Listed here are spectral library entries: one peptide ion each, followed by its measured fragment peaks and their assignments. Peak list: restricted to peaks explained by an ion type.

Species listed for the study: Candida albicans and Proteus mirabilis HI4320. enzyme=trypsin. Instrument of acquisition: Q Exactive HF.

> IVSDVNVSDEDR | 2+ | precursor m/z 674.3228
-----
Mz:158.092 | rel:75 | ion:y1-NH3+
Mz:175.119 | rel:490 | ion:y1+
Mz:185.165 | rel:999 | ion:a2+
Mz:187.108 | rel:48 | ion:internal-VS
Mz:203.067 | rel:81 | ion:internal-SD
Mz:213.159 | rel:306 | ion:b2+
Mz:214.119 | rel:63 | ion:internal-VN
Mz:215.104 | rel:45 | ion:internal-DV
Mz:290.146 | rel:145 | ion:y2+
Mz:302.135 | rel:174 | ion:internal-VSD
Mz:415.217 | rel:68 | ion:b4+
Mz:416.177 | rel:52 | ion:internal-SDVN
Mz:419.189 | rel:218 | ion:y3+
Mz:534.219 | rel:74 | ion:y4+
Mz:610.330 | rel:85 | ion:b6-H2O+
Mz:621.250 | rel:264 | ion:y5+
Mz:720.316 | rel:105 | ion:y6+
Mz:834.363 | rel:266 | ion:y7+
Mz:933.431 | rel:207 | ion:y8+
Mz:1048.442 | rel:52 | ion:y9+
Mz:1118.445 | rel:60 | ion:y10-NH3+
Mz:1135.490 | rel:447 | ion:y10+
Mz:1234.540 | rel:71 | ion:y11+
-----
ID confidence: 0.99

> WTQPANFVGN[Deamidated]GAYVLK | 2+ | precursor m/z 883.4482
-----
Mz:120.081 | rel:146 | ion:imm. F
Mz:129.066 | rel:47 | ion:internal-GA
Mz:129.103 | rel:250 | ion:y1-H2O+
Mz:130.087 | rel:162 | ion:y1-NH3+
Mz:136.076 | rel:360 | ion:imm. Y
Mz:141.102 | rel:135 | ion:internal-PA-CO
Mz:147.113 | rel:287 | ion:y1+
Mz:159.092 | rel:999 | ion:imm. W
Mz:169.097 | rel:171 | ion:internal-PA
Mz:186.088 | rel:82 | ion:internal-AN
Mz:230.112 | rel:73 | ion:internal-TQ
Mz:242.187 | rel:66 | ion:y2-H2O+
Mz:260.138 | rel:70 | ion:a2+
Mz:260.197 | rel:311 | ion:y2+
Mz:262.118 | rel:61 | ion:internal-NF
Mz:270.123 | rel:250 | ion:b2-H2O+
Mz:283.140 | rel:448 | ion:internal-PAN
Mz:288.135 | rel:144 | ion:b2+
Mz:292.130 | rel:137 | ion:internal-GAY
Mz:359.266 | rel:172 | ion:y3+
Mz:391.199 | rel:152 | ion:internal-GAYV
Mz:398.182 | rel:330 | ion:b3-H2O+
Mz:407.158 | rel:54 | ion:internal-N[Deamidated]GAY
Mz:430.209 | rel:358 | ion:internal-PANF
Mz:513.250 | rel:80 | ion:b4+
Mz:522.327 | rel:171 | ion:y4+
Mz:529.277 | rel:110 | ion:internal-PANFV
Mz:593.365 | rel:59 | ion:y5+
Mz:650.386 | rel:437 | ion:y6+
Mz:765.414 | rel:100 | ion:y7+
Mz:822.432 | rel:548 | ion:y8+
Mz:921.506 | rel:228 | ion:y9+
Mz:1068.569 | rel:111 | ion:y10+
Mz:1182.609 | rel:83 | ion:y11+
Mz:1350.724 | rel:226 | ion:y13+
-----
ID confidence: 0.99

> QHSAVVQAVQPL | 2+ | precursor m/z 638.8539
-----
Mz:132.102 | rel:100 | ion:y1+
Mz:143.118 | rel:60 | ion:internal-AV-CO
Mz:159.077 | rel:19 | ion:internal-SA
Mz:171.113 | rel:80 | ion:internal-AV
Mz:200.103 | rel:20 | ion:internal-QA
Mz:200.140 | rel:36 | ion:internal-VQ-CO
Mz:211.144 | rel:18 | ion:y2-H2O+
Mz:228.135 | rel:110 | ion:internal-VQ
Mz:229.155 | rel:999 | ion:y2+
Mz:248.114 | rel:79 | ion:b2-H2O+
Mz:249.098 | rel:98 | ion:b2-NH3+
Mz:258.145 | rel:39 | ion:internal-SAV
Mz:266.126 | rel:74 | ion:b2+
Mz:299.171 | rel:41 | ion:internal-VQA
Mz:335.146 | rel:26 | ion:b3-H2O+
Mz:336.128 | rel:47 | ion:b3-NH3+
Mz:339.203 | rel:168 | ion:y3-H2O+
Mz:340.189 | rel:26 | ion:y3-NH3+
Mz:353.157 | rel:39 | ion:b3+
Mz:375.699 | rel:20 | ion:b7++
Mz:395.203 | rel:27 | ion:internal-HSAV
Mz:406.184 | rel:92 | ion:b4-H2O+
Mz:407.166 | rel:165 | ion:b4-NH3+
Mz:424.194 | rel:69 | ion:b4+
Mz:495.265 | rel:35 | ion:a5+
Mz:505.253 | rel:125 | ion:b5-H2O+
Mz:506.237 | rel:174 | ion:b5-NH3+
Mz:523.263 | rel:177 | ion:b5+
Mz:604.322 | rel:57 | ion:b6-H2O+
Mz:605.305 | rel:77 | ion:b6-NH3+
Mz:622.332 | rel:141 | ion:b6+
Mz:732.379 | rel:75 | ion:b7-H2O+
Mz:733.369 | rel:77 | ion:b7-NH3+
Mz:750.392 | rel:81 | ion:b7+
Mz:803.415 | rel:58 | ion:b8-H2O+
Mz:804.406 | rel:78 | ion:b8-NH3+
Mz:821.425 | rel:123 | ion:b8+
Mz:902.485 | rel:34 | ion:b9-H2O+
Mz:920.496 | rel:42 | ion:b9+
Mz:1030.542 | rel:17 | ion:b10-H2O+
-----
ID confidence: 0.99

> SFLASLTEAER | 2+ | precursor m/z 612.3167
-----
Mz:120.081 | rel:406 | ion:imm. F
Mz:157.134 | rel:127 | ion:internal-LA-CO
Mz:158.093 | rel:94 | ion:y1-NH3+
Mz:175.119 | rel:335 | ion:y1+
Mz:185.128 | rel:86 | ion:internal-LA
Mz:201.087 | rel:55 | ion:internal-EA
Mz:201.125 | rel:41 | ion:internal-SL
Mz:207.113 | rel:999 | ion:a2+
Mz:215.140 | rel:53 | ion:internal-LT
Mz:235.108 | rel:408 | ion:b2+
Mz:254.150 | rel:62 | ion:internal-LAS-H2O
Mz:272.163 | rel:54 | ion:internal-LAS
Mz:348.192 | rel:92 | ion:b3+
Mz:375.200 | rel:105 | ion:y3+
Mz:504.240 | rel:49 | ion:y4+
Mz:605.291 | rel:168 | ion:y5+
Mz:718.371 | rel:64 | ion:y6+
Mz:805.404 | rel:292 | ion:y7+
Mz:876.439 | rel:338 | ion:y8+
Mz:989.523 | rel:150 | ion:y9+
-----
ID confidence: 0.99